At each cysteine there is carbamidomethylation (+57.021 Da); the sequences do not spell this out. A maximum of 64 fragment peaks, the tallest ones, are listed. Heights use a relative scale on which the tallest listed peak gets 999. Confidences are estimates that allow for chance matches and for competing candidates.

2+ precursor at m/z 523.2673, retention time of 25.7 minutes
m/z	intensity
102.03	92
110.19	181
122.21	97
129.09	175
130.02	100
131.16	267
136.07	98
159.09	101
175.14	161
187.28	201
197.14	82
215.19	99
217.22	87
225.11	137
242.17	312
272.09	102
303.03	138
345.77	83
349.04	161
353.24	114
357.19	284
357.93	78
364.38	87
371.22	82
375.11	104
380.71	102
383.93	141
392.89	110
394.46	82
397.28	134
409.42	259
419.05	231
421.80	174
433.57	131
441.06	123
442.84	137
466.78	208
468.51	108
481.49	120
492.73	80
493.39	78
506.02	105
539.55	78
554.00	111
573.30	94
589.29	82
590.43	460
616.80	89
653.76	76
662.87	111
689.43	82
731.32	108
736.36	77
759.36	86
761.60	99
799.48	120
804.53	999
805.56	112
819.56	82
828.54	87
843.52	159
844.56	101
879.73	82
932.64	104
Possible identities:
  LQDVSGAAER - 0.99
Chemical formula: C42H72N14O17
Monoisotopic mass: 1044.5200 Da
Error: +0.1 ppm
Cleavages seen: 6 of 9
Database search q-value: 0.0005
Neutral mass: 1044.520 Da
Order not shown by the fragments: S5-A7, A8-E9
Interpreted peaks: 175.14 -> y1 | 375.11 -> y3 | 590.43 -> y6 | 689.43 -> y7 | 804.53 -> y8 | 466.78 -> y9++ | 242.17 -> b2 | 357.19 -> b3 | 573.30 -> y6-NH3 | 225.11 -> b2-NH3 | 805.56 -> y8 iso1

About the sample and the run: Digest: trypsin. Fragmentation = HCD. MS2 resolution: low (0.5 m/z tolerance).